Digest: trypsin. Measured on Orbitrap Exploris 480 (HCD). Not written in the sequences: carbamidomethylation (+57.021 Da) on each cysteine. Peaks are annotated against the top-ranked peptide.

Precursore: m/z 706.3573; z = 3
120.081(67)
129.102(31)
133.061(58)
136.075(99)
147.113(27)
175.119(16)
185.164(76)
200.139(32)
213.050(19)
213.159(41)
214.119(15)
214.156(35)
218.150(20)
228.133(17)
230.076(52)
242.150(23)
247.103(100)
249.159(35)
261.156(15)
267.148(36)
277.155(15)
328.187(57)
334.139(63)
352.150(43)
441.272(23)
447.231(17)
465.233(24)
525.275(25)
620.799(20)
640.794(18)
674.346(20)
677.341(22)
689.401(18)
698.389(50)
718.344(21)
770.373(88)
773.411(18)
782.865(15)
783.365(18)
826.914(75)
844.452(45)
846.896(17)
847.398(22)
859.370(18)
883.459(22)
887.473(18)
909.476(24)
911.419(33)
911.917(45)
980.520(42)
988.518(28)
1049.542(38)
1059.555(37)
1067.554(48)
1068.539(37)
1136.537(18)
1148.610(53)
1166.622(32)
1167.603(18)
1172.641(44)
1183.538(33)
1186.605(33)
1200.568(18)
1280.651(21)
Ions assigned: 147.113 y1 +K; 218.150 y2 +A; 620.799 y12^2+; 677.341 y13^2+ +I; 770.373 y15^2+ +GE; 826.914 y16^2+ +I; 883.459 y17^2+ +I; 352.150 b3 +STY; 465.233 b4 +I; 129.102 y1-18; 200.139 y2-18; 334.139 b3-18; 328.187 internal VDI; 136.075 immonium Y
Candidates, best first:
* STYIIGEIGQNHN(+0.98)GSVDIAK (confidence 0.55)
* STYIIGEIGQN(+0.98)HNGSVDIAK (confidence 0.15)
Precursor neutral mass: 2116.050 Da